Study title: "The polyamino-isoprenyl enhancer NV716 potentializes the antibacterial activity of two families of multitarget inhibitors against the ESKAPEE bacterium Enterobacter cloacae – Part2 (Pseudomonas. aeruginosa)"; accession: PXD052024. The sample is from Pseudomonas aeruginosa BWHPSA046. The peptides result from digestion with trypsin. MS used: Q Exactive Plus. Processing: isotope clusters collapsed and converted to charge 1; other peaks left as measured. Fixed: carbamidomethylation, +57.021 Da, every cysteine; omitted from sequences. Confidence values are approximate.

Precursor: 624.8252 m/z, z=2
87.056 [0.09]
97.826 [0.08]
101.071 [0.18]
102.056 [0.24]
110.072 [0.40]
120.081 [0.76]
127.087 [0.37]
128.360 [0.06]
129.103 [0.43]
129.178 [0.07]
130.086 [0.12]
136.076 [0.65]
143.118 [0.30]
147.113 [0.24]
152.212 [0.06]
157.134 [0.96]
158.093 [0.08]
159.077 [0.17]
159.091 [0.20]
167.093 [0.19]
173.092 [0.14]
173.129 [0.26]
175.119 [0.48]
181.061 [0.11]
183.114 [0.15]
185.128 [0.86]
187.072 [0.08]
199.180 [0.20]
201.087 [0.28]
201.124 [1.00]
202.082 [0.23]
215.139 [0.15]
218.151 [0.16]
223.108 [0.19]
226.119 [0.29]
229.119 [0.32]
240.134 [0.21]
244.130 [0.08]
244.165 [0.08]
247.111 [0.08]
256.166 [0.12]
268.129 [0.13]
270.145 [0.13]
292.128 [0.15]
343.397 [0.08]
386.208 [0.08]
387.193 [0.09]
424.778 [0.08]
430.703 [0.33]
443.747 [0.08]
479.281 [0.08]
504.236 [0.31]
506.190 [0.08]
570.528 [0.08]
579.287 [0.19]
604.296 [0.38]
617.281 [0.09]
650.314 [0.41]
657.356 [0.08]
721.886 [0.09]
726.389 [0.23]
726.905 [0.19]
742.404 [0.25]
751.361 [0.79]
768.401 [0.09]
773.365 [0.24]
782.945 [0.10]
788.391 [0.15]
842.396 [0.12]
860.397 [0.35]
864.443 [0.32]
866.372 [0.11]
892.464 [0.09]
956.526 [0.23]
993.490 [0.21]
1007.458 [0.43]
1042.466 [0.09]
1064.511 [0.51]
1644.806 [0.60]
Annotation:
| m/z | ion |
|---|---|
| 157.134 | a2 |
| 185.128 | b2 |
| 751.361 | y6 |
| 129.103 | y1-H2O |
| 650.314 | y5 |
| 864.443 | y7 |
| 147.113 | y1 |
| 102.056 | immonium E |
| 993.490 | y8 |
| 159.091 | immonium W |
| 256.166 | b3 |
| 130.086 | y1-NH3 |
| 506.190 | int TGW(+31.99)E |
Assignment: ALAELTGW(+31.99)EVK
Confidence in the match: 85%
Mods: dioxidation on W8
Chemical formula: C56H89N13O19
Mass error: -3.1 ppm
Intensity explained: 26%
Protein: Succinate--CoA ligase [ADP-forming] subunit alpha (sucD, Q51567)
Protein's organism: Pseudomonas aeruginosa
Residues the ladder does not order: A1-L2, G7-V10